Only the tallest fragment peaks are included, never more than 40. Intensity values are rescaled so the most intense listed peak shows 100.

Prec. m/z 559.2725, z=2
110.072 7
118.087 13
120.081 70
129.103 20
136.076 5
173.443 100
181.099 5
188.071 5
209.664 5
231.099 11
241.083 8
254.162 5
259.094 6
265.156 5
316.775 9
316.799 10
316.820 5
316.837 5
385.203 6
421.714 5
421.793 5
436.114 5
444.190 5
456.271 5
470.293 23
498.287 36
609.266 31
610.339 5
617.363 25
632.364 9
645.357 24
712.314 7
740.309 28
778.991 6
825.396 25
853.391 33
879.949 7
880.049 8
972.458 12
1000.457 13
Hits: {"DYSSRMLFV": 0.75, "something unlisted": 0.25}
Matched peaks: 118.09 (y1+), 265.16 (y2+), 609.27 (b5+), 740.31 (b6+), 853.39 (b7+), 1000.46 (b8+), 712.31 (a6+), 825.40 (a7+), 120.08 (imm(F)), 136.08 (imm(Y))

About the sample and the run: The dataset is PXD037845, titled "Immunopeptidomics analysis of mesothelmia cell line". This sample is of Homo sapiens origin. A protease was not used on the sample before the peptides were measured. Recorded on Orbitrap Fusion.